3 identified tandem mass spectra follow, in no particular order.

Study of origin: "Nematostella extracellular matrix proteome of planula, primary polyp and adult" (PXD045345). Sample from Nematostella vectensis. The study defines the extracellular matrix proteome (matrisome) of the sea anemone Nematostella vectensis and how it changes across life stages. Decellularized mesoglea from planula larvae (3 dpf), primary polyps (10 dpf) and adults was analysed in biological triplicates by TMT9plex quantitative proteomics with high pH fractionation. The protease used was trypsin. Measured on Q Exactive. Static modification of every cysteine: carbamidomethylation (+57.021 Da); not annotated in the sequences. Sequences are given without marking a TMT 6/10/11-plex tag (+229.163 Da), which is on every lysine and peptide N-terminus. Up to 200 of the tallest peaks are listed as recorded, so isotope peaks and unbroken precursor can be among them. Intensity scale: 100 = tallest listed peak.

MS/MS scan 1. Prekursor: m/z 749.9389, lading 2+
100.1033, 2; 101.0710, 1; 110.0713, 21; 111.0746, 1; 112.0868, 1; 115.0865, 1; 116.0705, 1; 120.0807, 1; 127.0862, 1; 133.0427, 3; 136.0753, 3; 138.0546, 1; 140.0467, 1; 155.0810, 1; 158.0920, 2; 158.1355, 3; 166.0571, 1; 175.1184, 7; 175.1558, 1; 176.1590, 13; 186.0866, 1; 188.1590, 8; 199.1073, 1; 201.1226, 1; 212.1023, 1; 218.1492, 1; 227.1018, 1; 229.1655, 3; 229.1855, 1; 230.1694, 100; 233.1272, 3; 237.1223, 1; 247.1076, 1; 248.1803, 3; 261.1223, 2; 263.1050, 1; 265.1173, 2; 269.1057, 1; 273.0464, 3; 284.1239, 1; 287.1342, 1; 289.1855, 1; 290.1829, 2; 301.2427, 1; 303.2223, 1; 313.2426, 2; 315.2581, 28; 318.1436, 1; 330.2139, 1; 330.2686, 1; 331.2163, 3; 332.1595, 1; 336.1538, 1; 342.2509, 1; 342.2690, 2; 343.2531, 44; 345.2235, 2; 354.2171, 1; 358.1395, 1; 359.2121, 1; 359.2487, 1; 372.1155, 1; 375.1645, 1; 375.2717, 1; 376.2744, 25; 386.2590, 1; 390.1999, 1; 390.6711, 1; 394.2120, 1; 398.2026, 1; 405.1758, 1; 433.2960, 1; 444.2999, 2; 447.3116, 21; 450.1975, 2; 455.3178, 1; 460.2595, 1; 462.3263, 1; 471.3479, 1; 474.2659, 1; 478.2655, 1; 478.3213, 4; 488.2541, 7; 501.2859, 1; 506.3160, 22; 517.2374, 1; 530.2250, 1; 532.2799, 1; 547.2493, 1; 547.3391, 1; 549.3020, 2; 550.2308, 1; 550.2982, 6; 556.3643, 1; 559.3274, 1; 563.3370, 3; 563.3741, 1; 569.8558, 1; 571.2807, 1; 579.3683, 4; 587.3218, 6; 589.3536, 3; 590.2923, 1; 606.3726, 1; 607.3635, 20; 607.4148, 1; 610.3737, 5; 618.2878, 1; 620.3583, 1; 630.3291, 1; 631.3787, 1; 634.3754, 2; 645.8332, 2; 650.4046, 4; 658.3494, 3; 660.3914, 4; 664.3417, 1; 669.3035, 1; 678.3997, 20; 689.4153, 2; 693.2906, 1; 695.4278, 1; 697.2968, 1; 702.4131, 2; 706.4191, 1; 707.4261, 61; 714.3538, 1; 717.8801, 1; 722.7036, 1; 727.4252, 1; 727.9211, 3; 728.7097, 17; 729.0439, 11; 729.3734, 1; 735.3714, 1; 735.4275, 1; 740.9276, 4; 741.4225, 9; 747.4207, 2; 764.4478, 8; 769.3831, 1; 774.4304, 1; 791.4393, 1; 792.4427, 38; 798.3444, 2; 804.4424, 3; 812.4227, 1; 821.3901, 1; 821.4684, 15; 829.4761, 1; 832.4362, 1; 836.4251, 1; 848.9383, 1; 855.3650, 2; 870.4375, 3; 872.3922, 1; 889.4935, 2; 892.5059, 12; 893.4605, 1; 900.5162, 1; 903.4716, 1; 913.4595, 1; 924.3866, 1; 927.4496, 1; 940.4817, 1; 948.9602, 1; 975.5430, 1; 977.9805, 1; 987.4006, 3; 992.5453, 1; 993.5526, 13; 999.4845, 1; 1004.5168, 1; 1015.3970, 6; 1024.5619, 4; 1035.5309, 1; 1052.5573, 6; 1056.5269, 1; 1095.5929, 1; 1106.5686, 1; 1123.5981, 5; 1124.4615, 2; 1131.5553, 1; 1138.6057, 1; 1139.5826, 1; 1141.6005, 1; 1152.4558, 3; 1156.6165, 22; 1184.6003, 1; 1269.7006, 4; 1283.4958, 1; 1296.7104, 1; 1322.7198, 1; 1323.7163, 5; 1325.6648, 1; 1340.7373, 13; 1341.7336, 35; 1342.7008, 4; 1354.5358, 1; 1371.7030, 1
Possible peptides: {"IYTANPYAK": "99%"}
Mass error: +2.4 ppm
Precursor neutral mass: 1497.863 Da
Residues whose order the peaks leave open: none
Ion assignments: 230.1694 (cleaved tag), 707.4261 (y4), 343.2531 (b1), 792.4427 (b5), 315.2581 (a1), 376.2744 (y1), 506.3160 (b2), 1156.6165 (y8), 447.3116 (y2), 607.3635 (b3), 678.3997 (b4), 821.4684 (y5), 993.5526 (y7), 892.5059 (y6), 741.4225 (precursor-NH3(2+)), 764.4478 (a5), 1052.5573 (b7), 610.3737 (y3), 1123.5981 (b8), 478.3213 (a2), 579.3683 (a3), 1024.5619 (a7), 660.3914 (b4-H2O), 650.4046 (a4), 740.9276 (precursor-H2O(2+)), 804.4424 (y5-NH3), 136.0753 (Y immonium), 589.3536 (b3-H2O), 233.1272 (internal PY-CO), 450.1975 (internal YTAN), 889.4935 (b6), 689.4153 (y4-H2O), 158.0920 (internal AN-CO), 265.1173 (internal YT), 261.1223 (internal PY), 1095.5929 (a8), 332.1595 (internal PYA), 1035.5309 (b7-NH3), 354.2171 (y4(2+)), 318.1436 (internal YTA-H2O), 1139.5826 (y8-NH3), 1138.6057 (y8-H2O), 287.1342 (internal TAN), 237.1223 (internal YT-CO), 186.0866 (internal AN), 975.5430 (y7-H2O), 212.1023 (internal NP), 375.1645 (internal NPY), 247.1076 (internal YT-H2O), 774.4304 (b5-H2O), 1106.5686 (b8-NH3), 359.2487 (y1-NH3), 336.1538 (internal YTA)

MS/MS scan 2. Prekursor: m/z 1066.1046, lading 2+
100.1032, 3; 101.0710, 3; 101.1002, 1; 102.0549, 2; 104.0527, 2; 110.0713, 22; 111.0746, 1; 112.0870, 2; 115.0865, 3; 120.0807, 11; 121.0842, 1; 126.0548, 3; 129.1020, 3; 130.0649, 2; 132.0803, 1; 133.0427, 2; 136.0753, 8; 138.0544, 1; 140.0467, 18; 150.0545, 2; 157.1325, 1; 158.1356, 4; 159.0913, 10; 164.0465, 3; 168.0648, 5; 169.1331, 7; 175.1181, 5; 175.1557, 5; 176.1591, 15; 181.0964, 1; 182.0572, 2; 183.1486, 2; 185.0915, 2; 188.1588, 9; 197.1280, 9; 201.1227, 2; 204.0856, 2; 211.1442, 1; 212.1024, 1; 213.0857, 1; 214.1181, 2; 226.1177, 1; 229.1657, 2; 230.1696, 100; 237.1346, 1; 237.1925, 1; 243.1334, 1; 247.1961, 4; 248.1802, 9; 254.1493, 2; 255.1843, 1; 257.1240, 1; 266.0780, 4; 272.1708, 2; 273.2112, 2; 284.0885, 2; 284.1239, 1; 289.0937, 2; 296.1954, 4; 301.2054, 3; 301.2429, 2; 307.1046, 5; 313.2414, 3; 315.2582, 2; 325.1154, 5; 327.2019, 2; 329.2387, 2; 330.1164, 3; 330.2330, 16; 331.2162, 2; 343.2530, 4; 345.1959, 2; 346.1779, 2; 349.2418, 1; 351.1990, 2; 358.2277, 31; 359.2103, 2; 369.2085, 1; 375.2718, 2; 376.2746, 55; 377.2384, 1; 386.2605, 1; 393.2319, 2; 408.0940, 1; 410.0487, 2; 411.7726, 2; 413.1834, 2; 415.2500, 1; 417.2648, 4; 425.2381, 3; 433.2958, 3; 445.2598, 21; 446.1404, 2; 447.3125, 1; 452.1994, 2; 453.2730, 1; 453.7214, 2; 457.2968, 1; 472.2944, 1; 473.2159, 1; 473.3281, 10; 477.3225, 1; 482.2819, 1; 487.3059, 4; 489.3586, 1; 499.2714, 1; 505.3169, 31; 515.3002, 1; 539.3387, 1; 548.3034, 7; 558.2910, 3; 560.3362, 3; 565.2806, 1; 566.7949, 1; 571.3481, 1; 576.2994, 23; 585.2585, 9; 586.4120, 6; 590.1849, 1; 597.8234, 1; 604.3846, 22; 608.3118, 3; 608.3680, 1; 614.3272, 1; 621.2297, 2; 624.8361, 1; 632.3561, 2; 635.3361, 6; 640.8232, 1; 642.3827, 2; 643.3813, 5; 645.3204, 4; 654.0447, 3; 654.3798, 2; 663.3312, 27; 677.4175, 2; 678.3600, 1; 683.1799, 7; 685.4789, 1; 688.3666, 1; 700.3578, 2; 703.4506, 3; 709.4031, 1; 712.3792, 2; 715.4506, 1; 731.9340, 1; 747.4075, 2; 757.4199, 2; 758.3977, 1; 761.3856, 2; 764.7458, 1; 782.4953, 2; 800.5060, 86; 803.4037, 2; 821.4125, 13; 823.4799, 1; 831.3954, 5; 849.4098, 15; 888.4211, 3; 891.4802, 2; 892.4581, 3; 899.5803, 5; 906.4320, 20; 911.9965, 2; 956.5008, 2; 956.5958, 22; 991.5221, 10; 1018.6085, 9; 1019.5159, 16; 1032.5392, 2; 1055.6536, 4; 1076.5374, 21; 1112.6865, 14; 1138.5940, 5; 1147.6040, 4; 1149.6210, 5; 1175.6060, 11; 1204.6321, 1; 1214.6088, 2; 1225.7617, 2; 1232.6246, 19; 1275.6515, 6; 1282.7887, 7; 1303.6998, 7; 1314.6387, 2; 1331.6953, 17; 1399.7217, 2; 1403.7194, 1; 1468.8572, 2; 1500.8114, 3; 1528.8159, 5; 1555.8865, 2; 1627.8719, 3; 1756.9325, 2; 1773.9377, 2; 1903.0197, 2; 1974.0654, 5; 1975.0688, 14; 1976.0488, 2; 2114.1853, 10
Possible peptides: {"QSMSWGLGVGVPVVEK": "99%"}
Mass error: +1.6 ppm
Precursor neutral mass: 2130.195 Da
Residues whose order the peaks leave open: none
Ion assignments: 230.1696 (cleaved tag), 800.5060 (y5), 376.2746 (y1), 505.3169 (y2), 358.2277 (b1), 663.3312 (b4), 576.2994 (b3), 604.3846 (y3), 956.5958 (y7), 1076.5374 (b8), 445.2598 (b2), 906.4320 (b6), 1232.6246 (b10), 1331.6953 (b11), 1019.5159 (b7), 330.2330 (a1), 849.4098 (b5), 1112.6865 (y9), 821.4125 (a5), 1175.6060 (b9), 159.0913 (W immonium), 991.5221 (a7), 197.1280 (internal VP), 548.3034 (a3), 1282.7887 (y11), 1303.6998 (a11), 169.1331 (internal VP-CO), 635.3361 (a4), 831.3954 (b5-H2O), 899.5803 (y6), 487.3059 (y2-H2O), 645.3204 (b4-H2O), 296.1954 (internal VPV), 417.2648 (a2), 1147.6040 (a9), 1055.6536 (y8), 558.2910 (b3-H2O), 425.2381 (internal PVVE), 888.4211 (b6-H2O), 703.4506 (y4), 101.0710 (Q immonium), 1555.8865 (y13), 1756.9325 (y15-NH3), 1468.8572 (y12), 1225.7617 (y10), 102.0549 (E immonium), 214.1181 (internal GVG), 1214.6088 (b10-H2O), 782.4953 (y5-H2O), 327.2019 (internal GLGV), 104.0527 (M immonium), 254.1493 (internal GVP), 1204.6321 (a10)

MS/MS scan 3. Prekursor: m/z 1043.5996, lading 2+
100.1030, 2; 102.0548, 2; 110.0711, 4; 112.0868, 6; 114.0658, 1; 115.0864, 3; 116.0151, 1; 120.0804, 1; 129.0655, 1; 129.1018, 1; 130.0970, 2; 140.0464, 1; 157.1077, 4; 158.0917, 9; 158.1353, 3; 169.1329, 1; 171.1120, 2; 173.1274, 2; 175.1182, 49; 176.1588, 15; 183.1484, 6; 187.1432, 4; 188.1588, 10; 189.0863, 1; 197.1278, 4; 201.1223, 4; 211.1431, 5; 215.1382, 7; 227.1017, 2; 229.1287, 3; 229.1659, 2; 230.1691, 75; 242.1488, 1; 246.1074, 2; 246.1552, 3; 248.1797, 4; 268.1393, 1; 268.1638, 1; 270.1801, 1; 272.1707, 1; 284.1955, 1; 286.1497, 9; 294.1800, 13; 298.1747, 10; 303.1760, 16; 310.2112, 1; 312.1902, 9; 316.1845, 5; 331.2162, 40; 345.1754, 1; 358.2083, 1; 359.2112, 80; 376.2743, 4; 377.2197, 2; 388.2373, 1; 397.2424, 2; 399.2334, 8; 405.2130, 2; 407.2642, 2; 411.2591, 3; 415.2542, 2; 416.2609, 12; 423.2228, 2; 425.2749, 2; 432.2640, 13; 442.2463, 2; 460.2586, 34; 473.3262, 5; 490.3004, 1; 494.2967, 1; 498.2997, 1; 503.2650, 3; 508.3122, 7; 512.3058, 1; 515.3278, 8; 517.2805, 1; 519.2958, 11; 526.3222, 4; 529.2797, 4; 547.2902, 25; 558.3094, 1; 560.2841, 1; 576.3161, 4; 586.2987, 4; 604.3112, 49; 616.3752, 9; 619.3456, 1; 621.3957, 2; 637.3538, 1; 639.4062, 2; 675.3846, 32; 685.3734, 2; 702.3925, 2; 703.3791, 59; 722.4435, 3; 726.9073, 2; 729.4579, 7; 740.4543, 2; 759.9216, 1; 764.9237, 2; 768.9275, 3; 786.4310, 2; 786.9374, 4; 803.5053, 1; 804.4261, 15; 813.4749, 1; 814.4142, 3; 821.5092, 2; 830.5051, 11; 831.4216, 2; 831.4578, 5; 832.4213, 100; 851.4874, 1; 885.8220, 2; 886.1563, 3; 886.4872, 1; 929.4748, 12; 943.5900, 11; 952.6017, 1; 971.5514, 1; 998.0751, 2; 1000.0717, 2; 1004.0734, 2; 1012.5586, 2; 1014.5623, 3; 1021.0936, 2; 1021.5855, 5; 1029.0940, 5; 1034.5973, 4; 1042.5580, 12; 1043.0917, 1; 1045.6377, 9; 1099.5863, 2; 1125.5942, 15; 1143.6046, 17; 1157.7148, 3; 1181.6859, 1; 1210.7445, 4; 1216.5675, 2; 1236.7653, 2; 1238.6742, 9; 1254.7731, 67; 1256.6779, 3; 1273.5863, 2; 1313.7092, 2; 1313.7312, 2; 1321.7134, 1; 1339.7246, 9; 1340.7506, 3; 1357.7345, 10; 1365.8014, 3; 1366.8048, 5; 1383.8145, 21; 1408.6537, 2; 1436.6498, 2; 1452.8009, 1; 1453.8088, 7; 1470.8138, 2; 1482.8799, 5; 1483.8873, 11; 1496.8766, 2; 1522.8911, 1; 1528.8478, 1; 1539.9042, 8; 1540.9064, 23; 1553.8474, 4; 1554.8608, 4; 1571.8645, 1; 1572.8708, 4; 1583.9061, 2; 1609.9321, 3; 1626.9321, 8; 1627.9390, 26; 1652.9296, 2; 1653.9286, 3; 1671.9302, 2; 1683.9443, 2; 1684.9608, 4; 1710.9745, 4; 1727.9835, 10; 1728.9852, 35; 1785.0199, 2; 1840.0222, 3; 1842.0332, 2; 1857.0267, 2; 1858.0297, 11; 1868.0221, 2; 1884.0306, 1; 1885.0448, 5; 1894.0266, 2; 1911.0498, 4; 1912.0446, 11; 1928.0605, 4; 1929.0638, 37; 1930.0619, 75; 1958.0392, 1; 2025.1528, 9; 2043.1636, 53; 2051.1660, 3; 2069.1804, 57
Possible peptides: {"ETSGVEPLTLTLTVIGAR": "99%"}
Mass error: -1.8 ppm
Precursor neutral mass: 2085.185 Da
Residues whose order the peaks leave open: L8-T9
Ion assignments: 832.4213 (b6), 359.2112 (b1), 230.1691 (cleaved tag), 1254.7731 (y12), 703.3791 (b5), 175.1182 (y1), 604.3112 (b4), 331.2162 (a1), 460.2586 (b2), 675.3846 (a5), 547.2902 (b3), 1383.8145 (y13), 1143.6046 (b9), 303.1760 (y3), 804.4261 (a6), 1125.5942 (b9-H2O), 294.1800 (internal PLT-H2O), 432.2640 (a2), 929.4748 (b7), 416.2609 (y4), 830.5051 (y8), 519.2958 (a3), 943.5900 (y9), 298.1747 (internal TLT-H2O), 1357.7345 (b11), 1727.9835 (y17), 1238.6742 (b10-H2O), 286.1497 (y3-NH3), 158.0917 (y1-NH3), 616.3752 (y6), 312.1902 (internal PLT), 1339.7246 (b11-H2O), 515.3278 (y5), 1539.9042 (y15), 1626.9321 (y16), 399.2334 (y4-NH3), 729.4579 (y7), 215.1382 (internal LT), 112.0868 (R-NH3 immonium), 183.1484 (internal PL-CO), 316.1845 (internal TLT), 211.1431 (internal PL), 1482.8799 (y14), 187.1432 (internal LT-CO), 529.2797 (b3-H2O), 576.3161 (a4), 197.1278 (internal LT-H2O), 586.2987 (b4-H2O), 1553.8474 (b13-H2O), 526.3222 (internal PLTLT), 157.1077 (y1-H2O), 1554.8608 (b13-H2O M+1), 1034.5973 (precursor-H2O(2+)), 201.1223 (internal TV), 1653.9286 (b14-H2O M+1), 1256.6779 (b10), 246.1552 (y2), 1157.7148 (y11), 814.4142 (b6-H2O), 1365.8014 (y13-H2O), 229.1287 (y2-NH3), 425.2749 (internal PLTL), 1236.7653 (y12-H2O), 1652.9296 (b14-H2O), 442.2463 (b2-H2O), 685.3734 (b5-H2O), 246.1074 (internal TSG), 171.1120 (internal IG), 227.1017 (internal EP), 173.1274 (internal TV-CO), 102.0548 (E immonium), 1470.8138 (b12), 639.4062 (internal PLTLTL), 415.2542 (internal TLTV), 345.1754 (internal TSGV), 1571.8645 (b13), 813.4749 (y8-NH3), 242.1488 (internal IGA), 270.1801 (internal VIG), 189.0863 (internal TS), 1452.8009 (b12-H2O), 129.0655 (internal GA), 498.2997 (y5-NH3)